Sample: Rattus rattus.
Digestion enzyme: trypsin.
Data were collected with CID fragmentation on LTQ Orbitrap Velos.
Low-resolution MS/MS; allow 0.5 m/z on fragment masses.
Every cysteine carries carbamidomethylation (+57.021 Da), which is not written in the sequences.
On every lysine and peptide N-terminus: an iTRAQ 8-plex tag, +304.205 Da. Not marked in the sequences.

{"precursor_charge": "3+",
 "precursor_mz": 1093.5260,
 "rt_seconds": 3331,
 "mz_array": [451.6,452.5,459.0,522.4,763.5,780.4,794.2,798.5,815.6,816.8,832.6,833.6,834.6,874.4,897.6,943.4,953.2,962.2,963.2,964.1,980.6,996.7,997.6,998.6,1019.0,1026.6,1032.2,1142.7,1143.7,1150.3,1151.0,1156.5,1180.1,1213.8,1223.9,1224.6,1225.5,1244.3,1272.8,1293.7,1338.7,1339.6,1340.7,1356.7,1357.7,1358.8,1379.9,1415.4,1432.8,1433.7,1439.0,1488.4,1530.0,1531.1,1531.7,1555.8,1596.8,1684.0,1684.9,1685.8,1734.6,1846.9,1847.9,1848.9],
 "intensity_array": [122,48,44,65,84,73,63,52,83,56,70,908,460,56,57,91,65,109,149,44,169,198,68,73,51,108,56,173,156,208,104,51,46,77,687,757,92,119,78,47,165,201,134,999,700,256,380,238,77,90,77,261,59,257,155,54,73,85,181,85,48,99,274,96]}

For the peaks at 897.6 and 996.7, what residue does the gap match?
A difference of 99.1 is observed; it matches valine (V), residue mass 99.1.

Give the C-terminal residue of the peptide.
K, lysine.

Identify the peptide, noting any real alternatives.
VLYCGVCSLPTEYCEYM[Oxidation]PDVAK (0.99)

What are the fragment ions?
y_1 451.6, y_1+i 452.5, y_2 522.4, y_10^2 798.5, y_5-18 815.6, y_5-18+i 816.8, y_5 833.6, y_5+i 834.6, b_5 897.6, y_13-18^2 953.2, y_13^2 962.2, y_6 980.6, b_6 996.7, b_6+i 997.6, b_16^2 1150.3, b_7 1156.5, b_17^2 1223.9, y_8 1272.8, b_9-18 1338.7, b_9 1356.7, b_9+i 1357.7, y_9 1432.8, b_12 1684.0, b_13 1846.9

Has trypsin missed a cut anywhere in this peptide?
The peptide contains none.

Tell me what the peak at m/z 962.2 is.
m/z 962.2 represents y_13^2, namely the last 13 residues (PTEYCEYMPDVAK), charge 2+.

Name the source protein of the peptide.
Density-regulated protein (Denr, B0BNB2, Rattus norvegicus), residues 27 to 48.